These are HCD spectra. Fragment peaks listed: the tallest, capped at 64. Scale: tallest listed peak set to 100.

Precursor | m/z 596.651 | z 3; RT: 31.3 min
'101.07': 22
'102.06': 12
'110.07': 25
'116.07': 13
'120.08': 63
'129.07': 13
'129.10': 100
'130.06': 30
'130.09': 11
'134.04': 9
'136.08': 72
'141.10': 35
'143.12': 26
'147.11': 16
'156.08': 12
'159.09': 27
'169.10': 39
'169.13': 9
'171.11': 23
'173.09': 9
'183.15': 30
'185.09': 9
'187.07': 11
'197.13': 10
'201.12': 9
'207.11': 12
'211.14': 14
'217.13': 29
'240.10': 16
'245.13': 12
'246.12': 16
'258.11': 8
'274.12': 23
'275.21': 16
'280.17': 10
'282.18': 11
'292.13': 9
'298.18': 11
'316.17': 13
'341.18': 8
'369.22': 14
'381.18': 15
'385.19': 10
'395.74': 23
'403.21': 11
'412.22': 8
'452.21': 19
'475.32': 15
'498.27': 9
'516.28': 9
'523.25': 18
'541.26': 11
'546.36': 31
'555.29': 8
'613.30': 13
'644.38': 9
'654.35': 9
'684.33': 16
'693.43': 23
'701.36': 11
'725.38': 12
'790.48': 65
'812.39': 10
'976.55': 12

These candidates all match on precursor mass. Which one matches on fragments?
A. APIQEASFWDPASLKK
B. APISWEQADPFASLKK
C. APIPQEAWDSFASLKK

Option B. How many b and y ions match? 6 for A, 14 for B and 7 for C.

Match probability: 99%
Annotation: imm(Q) = 101.07, imm(E) = 102.06, imm(F) = 120.08, y1-H2O = 129.10, y1-NH3 = 130.09, a2 = 141.10, y1 = 147.11, imm(W) = 159.09, b2 = 169.10, y2 = 275.21, internal PIS-H2O = 280.17, b3 = 282.18, internal PIS = 298.18, internal PFA = 316.17, b4 = 369.22, y7²⁺ = 395.74, y4 = 475.32, internal PFASL = 516.28, y5 = 546.36, b5 = 555.29, internal PISWE = 613.30, internal PFASLK = 644.38, b6 = 684.33, y6 = 693.43, y12-H2O²⁺ = 701.36, y7 = 790.48, b7 = 812.39, y9 = 976.55